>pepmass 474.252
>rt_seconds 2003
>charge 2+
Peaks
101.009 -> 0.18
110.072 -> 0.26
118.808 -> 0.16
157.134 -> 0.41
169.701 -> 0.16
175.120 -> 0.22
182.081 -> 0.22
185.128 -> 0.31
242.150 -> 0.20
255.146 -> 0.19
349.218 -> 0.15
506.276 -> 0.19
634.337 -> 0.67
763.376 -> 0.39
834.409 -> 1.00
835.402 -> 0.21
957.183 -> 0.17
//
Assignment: IAEGASMLR (confidence 99%)
PTMs: none
Chemical formula: C39H70N12O13S
Monoisotopic mass: 946.4906 Da
Share of listed intensity explained: 63%
Bond coverage: 5 of 8
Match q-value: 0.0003
Species: Bacillus amyloliquefaciens
Identified fragments: a2 (157.13); y1 (175.12); b2 (185.13); y4 (506.28); y6 (634.34); y7 (763.38); y8 (834.41)

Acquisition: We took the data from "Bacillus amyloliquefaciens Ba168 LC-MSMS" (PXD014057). The sample is from Bacillus amyloliquefaciens. Sample details: strain: Ba168 (CGMCC 6462); material: culture supernatant proteins; medium: inorganic nitrogen medium (glucose, ammonium sulfate); time: 72 h; extract: ammonium sulfate precipitate, tryptic digest. The protease here was trypsin. For these measurements the instrument was Q Exactive.